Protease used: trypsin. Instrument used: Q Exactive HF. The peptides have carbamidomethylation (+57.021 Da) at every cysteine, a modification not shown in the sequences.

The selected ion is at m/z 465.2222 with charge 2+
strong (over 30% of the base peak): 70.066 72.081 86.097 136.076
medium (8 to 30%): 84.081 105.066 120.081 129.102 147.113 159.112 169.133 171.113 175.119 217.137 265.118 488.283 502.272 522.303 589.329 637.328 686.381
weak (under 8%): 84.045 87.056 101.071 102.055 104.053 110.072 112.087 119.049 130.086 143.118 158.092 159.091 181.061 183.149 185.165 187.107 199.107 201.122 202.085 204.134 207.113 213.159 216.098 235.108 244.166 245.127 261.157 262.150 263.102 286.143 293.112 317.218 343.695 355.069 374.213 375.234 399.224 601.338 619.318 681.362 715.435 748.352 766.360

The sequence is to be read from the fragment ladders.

The precursor's neutral mass is 928.430 Da, given m/z 465.2222 and charge 2+.

y series, C-terminal residue first, counted from water plus a proton (19.018):
y1 175.119: +156.101 = R
y2 262.150: +87.031 = S
y3 375.234: +113.084 = L/I
y4 522.303: +147.069 = F
y5 637.328: +115.025 = D
From: last y ion; to: whole peptide (MH+); difference: 292.11 = tentatively E + Y, order unknown

Result: {292.11}DFLSR, incomplete where a mass is shown. Read L as L or I.

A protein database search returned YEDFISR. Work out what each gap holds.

Gap 292.11 -> YE (292.106)
Total: 928.429 Da calculated, 928.430 Da from the precursor.

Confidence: confident
Fragment matches: imm. Y 136.076 | imm. L/I 86.097 | y5 637.328 | y1 175.119 | a2 265.118 | imm. F 120.081 | y4 522.303 | imm. E 102.055 | imm. E-H2O 84.045 | internal DF-CO 235.108 | internal IS 201.122 | y2 262.150 | internal DF 263.102 | b2 293.112 | y3 375.234 | y1-NH3 158.092 | y5-H2O 619.318 | internal FI 261.157 | imm. R-NH3 112.087